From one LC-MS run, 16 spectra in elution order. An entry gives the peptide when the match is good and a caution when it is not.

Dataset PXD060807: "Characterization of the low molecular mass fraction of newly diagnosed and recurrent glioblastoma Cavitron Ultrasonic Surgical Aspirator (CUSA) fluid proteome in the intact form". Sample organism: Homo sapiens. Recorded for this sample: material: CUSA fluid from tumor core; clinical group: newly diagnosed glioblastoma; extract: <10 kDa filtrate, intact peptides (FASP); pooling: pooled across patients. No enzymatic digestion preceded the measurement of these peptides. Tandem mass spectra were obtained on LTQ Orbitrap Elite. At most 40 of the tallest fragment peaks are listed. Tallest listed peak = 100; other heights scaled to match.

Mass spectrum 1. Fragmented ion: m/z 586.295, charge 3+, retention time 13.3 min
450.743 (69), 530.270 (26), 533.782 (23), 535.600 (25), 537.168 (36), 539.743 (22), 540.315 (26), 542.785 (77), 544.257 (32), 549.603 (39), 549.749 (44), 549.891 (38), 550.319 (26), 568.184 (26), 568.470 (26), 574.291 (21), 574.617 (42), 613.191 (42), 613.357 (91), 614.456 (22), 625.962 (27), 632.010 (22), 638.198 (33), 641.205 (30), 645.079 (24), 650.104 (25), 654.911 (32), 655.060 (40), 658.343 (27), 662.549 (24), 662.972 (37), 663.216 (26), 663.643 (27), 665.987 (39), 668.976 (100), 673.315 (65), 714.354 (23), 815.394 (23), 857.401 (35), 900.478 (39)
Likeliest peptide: KAEDGATPSPSNETPKK (0.60)
Precursor neutral mass: 1755.863 Da
Labelled peaks: y8 900.478; y8++ 450.743; y10++ 542.785; b7 673.315; b9 857.401; y10-H2O++ 533.782

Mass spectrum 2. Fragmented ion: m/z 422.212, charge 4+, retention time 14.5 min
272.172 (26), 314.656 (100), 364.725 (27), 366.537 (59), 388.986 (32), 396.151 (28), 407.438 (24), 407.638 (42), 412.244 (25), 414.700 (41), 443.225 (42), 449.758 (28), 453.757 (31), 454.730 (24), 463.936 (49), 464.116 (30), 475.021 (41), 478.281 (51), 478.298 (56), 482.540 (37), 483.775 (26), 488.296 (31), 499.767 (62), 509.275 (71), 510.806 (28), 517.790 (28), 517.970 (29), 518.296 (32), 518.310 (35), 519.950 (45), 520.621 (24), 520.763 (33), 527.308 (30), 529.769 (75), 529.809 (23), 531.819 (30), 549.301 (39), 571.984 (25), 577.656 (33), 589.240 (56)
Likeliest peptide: MRDGEVIKESKQEH (0.90)
Calculated monoisotopic mass: 1684.8203 Da; Precursor neutral mass: 1684.819 Da
Labelled peaks: y5++ 314.656; y7++ 443.225; y8++ 499.767; y9++ 549.301; y9+++ 366.537; b5 589.240; b9++ 529.769; y3-NH3 396.151; b9-H2O++ 520.763

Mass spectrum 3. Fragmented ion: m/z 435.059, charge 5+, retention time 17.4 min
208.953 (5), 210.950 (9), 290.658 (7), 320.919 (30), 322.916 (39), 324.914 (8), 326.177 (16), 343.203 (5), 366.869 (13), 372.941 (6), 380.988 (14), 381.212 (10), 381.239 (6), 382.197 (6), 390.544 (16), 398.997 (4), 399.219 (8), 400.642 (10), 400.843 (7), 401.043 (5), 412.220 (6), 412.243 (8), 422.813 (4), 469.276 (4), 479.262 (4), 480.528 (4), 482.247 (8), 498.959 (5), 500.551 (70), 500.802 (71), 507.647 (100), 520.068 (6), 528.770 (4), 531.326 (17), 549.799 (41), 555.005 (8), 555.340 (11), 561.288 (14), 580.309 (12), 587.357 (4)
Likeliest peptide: TAPAAPAAPAPAEKTPVKKKAR (0.60)
Precursor neutral mass: 2170.259 Da
Labelled peaks: y14+++ 507.647; y15+++ 531.326; y16+++ 555.005; y17+++ 587.357; y20^5 400.642; b5 412.220; b7 580.309; int PAAPAA 479.262; y20^5 13C 400.843; y20^5 13C2 401.043; y16+++ 13C 555.340

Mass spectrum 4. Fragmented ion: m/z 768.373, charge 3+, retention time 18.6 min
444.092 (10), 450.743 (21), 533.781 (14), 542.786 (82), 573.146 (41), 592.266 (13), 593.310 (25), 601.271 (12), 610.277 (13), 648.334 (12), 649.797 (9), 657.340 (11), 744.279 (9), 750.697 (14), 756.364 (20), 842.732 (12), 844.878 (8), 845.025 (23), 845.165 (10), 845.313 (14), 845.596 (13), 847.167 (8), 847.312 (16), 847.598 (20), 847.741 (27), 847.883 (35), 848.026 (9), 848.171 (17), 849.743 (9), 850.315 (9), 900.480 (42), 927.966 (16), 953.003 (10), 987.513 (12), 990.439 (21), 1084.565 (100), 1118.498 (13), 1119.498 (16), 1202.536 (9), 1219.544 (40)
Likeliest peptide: SSTSSPKAEDGATPSPSNETPKK (0.60)
Precursor neutral mass: 2302.097 Da
Labelled peaks: y8 900.480; y8++ 450.743; y9 987.513; y10 1084.565; y10++ 542.786; y11++ 593.310; y13++ 657.340; b10 990.439; b12 1118.498; b13 1219.544; b13++ 610.277; y10-H2O++ 533.781; y13-H2O++ 648.334; b13-H2O++ 601.271; b14-H2O++ 649.797; b12 13C 1119.498

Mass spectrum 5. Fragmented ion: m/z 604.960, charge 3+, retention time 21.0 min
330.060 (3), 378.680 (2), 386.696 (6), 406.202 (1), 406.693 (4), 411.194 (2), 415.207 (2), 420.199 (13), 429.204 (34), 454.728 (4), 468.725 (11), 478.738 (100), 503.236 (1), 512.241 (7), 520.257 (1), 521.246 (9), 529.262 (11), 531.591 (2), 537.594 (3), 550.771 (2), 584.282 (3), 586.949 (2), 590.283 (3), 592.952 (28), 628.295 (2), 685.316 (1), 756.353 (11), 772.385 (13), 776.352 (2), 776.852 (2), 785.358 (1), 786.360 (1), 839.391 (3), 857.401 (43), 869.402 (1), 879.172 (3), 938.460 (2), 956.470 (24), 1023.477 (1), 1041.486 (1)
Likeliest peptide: SPKAEDGATPSPSNETPK (0.90)
Calculated monoisotopic mass: 1811.8537 Da; Precursor neutral mass: 1811.858 Da
Labelled peaks: y7 772.385; y7++ 386.696; y9 956.470; y9++ 478.738; y10++ 529.262; b6 628.295; b7 685.316; b8 756.353; b8++ 378.680; b9 857.401; b9++ 429.204; b11 1041.486; b11++ 521.246; b16++ 785.358; y9-H2O 938.460; y10-H2O++ 520.257; y12-H2O++ 584.282; b9-H2O 839.391; b9-H2O++ 420.199; b10-H2O++ 468.725; b11-H2O 1023.477; b11-H2O++ 512.241; b16-H2O++ 776.352; b16-H2O++ 13C 776.852

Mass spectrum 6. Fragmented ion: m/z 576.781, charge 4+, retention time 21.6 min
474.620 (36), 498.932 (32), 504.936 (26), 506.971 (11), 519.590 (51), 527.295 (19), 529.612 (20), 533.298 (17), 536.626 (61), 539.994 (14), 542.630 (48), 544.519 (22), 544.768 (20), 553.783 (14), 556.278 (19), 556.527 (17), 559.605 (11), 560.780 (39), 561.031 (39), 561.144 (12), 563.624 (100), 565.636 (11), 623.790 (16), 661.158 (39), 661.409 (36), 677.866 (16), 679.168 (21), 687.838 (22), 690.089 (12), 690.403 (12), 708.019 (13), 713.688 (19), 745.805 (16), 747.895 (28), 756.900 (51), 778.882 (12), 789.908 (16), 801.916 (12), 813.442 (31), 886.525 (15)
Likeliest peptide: EMRDGEVIKESKQEHKDVM[Oxidation] (0.55)
Precursor neutral mass: 2303.095 Da
Labelled peaks: y10++ 623.790; y11++ 687.838; y13+++ 529.612; y18++++ 544.519; b18+++ 713.688; prec-CH4SO++++ 560.780; y18++++ 13C 544.768; prec-CH4SO++++ 13C 561.031

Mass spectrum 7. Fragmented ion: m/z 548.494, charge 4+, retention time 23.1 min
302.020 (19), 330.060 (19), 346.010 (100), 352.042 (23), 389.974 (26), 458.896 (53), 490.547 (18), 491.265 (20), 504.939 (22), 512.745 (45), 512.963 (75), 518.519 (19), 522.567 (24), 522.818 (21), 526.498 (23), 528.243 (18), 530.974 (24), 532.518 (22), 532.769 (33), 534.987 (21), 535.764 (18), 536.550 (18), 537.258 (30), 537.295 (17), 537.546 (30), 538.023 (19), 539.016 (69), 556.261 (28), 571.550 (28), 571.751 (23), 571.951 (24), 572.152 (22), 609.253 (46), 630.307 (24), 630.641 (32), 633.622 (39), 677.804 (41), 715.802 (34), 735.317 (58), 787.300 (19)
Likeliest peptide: YETSQLDDQSAETHSHKQS (0.90)
Calculated monoisotopic mass: 2189.9461 Da; Precursor neutral mass: 2189.947 Da
Labelled peaks: y9++ 512.745; y10++ 556.261; y12++ 677.804; y13++ 735.317; y13+++ 490.547; y14+++ 528.243; y17+++ 633.622; b5 609.253

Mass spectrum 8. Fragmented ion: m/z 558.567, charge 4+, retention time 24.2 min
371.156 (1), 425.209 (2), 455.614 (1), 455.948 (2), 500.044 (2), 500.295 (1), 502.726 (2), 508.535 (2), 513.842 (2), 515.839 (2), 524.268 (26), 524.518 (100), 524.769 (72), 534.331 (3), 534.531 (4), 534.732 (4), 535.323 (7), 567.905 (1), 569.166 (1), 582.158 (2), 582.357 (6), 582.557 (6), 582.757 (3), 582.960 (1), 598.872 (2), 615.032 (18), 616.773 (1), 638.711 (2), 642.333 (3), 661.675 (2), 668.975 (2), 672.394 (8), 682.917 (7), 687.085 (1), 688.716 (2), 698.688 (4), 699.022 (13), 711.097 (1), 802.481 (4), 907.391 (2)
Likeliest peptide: SETAPAAPAAPAPAEKTPVKKKA (0.90)
Calculated monoisotopic mass: 2230.2321 Da; Precursor neutral mass: 2230.239 Da
Labelled peaks: y11++ 598.872; y13++ 682.917; y13+++ 455.614; y16++ 802.481; y16+++ 535.323; y19+++ 615.032; y20+++ 638.711; y21+++ 672.394; b4-H2O 371.156

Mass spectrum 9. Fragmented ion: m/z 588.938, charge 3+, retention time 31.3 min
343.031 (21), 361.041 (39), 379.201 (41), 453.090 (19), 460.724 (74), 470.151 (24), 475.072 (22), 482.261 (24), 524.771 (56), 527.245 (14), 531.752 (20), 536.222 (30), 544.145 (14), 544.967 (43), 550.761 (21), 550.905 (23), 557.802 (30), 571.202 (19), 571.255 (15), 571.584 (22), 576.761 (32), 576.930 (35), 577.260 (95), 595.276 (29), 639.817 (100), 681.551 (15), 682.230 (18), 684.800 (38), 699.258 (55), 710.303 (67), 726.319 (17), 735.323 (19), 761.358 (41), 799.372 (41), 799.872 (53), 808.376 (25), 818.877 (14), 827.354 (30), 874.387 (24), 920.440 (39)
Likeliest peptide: QDNETEKPIDSETKM (0.99)
Calculated monoisotopic mass: 1763.7884 Da; Precursor neutral mass: 1763.792 Da
Labelled peaks: y3 379.201; y5 595.276; y6 710.303; y8 920.440; y8++ 460.724; y9++ 524.771; y11++ 639.817; y13++ 761.358; y14++ 818.877; b14++ 808.376; y5-H2O 577.260; b4-NH3 470.151; b5-NH3 571.202; b6-H2O 699.258; b7-H2O 827.354; b10-H2O++ 576.761; b12-H2O++ 684.800; b13-H2O++ 735.323; b14-H2O++ 799.372; b14-H2O++ 13C 799.872

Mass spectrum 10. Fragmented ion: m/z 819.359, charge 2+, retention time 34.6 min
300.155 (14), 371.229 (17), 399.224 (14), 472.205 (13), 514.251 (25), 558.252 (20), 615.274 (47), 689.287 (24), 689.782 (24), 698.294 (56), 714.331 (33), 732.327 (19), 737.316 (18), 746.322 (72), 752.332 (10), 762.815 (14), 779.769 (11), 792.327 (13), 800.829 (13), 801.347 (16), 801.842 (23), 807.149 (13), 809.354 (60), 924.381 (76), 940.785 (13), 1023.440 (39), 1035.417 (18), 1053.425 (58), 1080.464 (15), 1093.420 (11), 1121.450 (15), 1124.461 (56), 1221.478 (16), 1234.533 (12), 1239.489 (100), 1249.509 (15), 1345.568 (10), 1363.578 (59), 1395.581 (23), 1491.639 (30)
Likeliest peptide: IEGVDAEDGHGPGEQQ (0.99)
Calculated monoisotopic mass: 1636.6965 Da; Precursor neutral mass: 1636.703 Da
Labelled peaks: y5 558.252; y6 615.274; y7 752.332; y8 809.354; y9 924.381; y10 1053.425; y11 1124.461; y12 1239.489; y14 1395.581; y14++ 698.294; y15++ 762.815; b3 300.155; b4 399.224; b5 514.251; b7 714.331; b10 1023.440; b11 1080.464; b13 1234.533; b14 1363.578; b15 1491.639; b15++ 746.322; y8-NH3 792.327; y10-H2O 1035.417; y12-H2O 1221.478; y14-H2O++ 689.287; y14-NH3++ 689.782; b14-H2O 1345.568; b15-H2O++ 737.316; a4 371.229

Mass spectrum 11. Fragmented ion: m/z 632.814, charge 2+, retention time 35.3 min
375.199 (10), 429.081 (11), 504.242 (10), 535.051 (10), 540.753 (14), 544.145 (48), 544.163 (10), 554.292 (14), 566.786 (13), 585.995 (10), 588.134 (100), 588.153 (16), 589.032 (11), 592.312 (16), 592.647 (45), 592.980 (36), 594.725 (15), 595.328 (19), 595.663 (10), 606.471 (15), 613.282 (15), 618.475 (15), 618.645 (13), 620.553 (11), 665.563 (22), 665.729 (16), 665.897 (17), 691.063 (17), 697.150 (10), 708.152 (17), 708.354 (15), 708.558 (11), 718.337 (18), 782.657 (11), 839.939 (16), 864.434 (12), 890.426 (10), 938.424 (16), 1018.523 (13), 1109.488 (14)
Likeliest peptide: LAAAGYDVEKNN (0.90)
Calculated monoisotopic mass: 1263.6095 Da; Precursor neutral mass: 1263.613 Da
Labelled peaks: y3 375.199; y4 504.242; y6 718.337; y8 938.424; y10++ 540.753; b9 890.426; b10 1018.523; b11++ 566.786

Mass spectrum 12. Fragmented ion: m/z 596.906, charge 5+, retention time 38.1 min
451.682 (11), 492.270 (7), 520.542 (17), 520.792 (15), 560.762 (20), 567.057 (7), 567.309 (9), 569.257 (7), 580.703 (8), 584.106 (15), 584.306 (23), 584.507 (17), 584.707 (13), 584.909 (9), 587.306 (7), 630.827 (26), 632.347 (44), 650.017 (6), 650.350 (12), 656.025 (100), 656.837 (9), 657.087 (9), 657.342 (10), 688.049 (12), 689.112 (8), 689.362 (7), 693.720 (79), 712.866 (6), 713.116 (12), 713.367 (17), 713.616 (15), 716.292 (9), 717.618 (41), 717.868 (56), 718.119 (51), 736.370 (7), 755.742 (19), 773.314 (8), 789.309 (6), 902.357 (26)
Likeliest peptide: YIDEHELDALLKDLYEKNKKEM[Oxidation]NI (0.60)
Precursor neutral mass: 2979.494 Da
Labelled peaks: y11++ 713.367; y15+++ 632.347; y16+++ 656.025; b11++ 656.837; prec-CH4SO^5 584.106; prec-CH4SO^5 13C 584.306; prec-CH4SO^5 13C2 584.507; prec-CH4SO^5 13C3 584.707; b11++ 13C 657.342

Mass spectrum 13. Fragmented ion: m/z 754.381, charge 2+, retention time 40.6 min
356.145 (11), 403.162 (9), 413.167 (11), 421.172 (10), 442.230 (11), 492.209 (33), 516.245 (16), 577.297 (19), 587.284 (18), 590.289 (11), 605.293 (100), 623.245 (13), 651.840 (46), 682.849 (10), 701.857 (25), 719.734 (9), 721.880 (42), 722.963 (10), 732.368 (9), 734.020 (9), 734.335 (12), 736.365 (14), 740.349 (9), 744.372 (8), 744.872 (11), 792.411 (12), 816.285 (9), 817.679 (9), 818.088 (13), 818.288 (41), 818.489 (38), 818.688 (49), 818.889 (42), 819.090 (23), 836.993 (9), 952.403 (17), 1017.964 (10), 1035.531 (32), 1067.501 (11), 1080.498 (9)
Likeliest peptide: [Acetyl]-TTEVGSVSEVKKDS (0.90)
Calculated monoisotopic mass: 1506.7413 Da; Precursor neutral mass: 1506.747 Da
Labelled peaks: y7 792.411; y10 1035.531; y13++ 682.849; b13++ 701.857; b3-H2O 356.145

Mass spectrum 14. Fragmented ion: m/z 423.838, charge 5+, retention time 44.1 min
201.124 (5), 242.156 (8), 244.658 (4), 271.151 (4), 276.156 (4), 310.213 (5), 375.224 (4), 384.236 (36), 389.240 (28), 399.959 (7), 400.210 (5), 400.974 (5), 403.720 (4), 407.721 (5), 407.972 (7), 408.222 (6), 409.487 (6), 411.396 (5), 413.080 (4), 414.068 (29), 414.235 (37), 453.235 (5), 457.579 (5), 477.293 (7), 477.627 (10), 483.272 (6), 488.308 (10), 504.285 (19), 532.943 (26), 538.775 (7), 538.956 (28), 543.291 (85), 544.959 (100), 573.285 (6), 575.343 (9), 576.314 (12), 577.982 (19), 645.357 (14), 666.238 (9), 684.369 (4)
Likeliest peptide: RNIVVKTVEMRDGEVIKE (0.90)
Calculated monoisotopic mass: 2114.1518 Da; Precursor neutral mass: 2114.154 Da
Labelled peaks: y2 276.156; y3 389.240; y4 488.308; y4++ 244.658; y9++ 538.775; y14+++ 544.959; y15+++ 577.982; b2 271.151; b3 384.236; b4++ 242.156; b14+++ 543.291; b15+++ 576.314; int TV 201.124

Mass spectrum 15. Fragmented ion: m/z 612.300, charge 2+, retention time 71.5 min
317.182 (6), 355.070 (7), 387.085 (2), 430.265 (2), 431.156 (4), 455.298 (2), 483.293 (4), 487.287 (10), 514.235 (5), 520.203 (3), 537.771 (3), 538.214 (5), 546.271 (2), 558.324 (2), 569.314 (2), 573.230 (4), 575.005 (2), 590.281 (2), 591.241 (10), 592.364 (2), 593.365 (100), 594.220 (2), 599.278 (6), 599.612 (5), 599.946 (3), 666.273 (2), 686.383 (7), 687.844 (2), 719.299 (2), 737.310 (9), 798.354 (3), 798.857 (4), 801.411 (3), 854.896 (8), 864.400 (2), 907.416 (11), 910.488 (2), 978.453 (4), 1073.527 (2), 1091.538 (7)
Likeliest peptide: SSTFDAGAGIALN (0.99)
Calculated monoisotopic mass: 1222.5830 Da; Precursor neutral mass: 1222.585 Da
Labelled peaks: y3 317.182; y4 430.265; y5 487.287; y6 558.324; y8 686.383; y9 801.411; b5 538.214; b7 666.273; b8 737.310; b10 907.416; b11 978.453; b12 1091.538; b5-H2O 520.203; b6-H2O 591.241; b8-H2O 719.299; b12-H2O 1073.527

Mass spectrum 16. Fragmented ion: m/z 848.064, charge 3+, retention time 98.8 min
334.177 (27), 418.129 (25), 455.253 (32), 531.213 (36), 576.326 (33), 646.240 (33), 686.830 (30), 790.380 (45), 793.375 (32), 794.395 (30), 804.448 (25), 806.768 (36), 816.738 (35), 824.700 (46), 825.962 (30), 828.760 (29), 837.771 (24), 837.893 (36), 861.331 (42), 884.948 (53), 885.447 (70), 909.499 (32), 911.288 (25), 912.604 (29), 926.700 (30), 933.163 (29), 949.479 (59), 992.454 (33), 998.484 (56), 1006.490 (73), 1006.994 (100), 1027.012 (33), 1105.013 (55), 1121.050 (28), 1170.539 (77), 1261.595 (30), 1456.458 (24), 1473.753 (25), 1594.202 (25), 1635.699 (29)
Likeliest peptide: [Acetyl]-MEDLDQSPLVSSSDSPPRPQPAF (0.90)
Calculated monoisotopic mass: 2541.1693 Da; Precursor neutral mass: 2541.170 Da
Labelled peaks: y3 334.177; y8 909.499; y8++ 455.253; y13++ 686.830; y17++ 884.948; y19++ 1006.490; y22+++ 790.380; b3 418.129; b4 531.213; b5 646.240; b7 861.331; b10 1170.539; b18++ 992.454; b20++ 1105.013; int PPRPQ 576.326; y17++ 13C 885.447; y19++ 13C 1006.994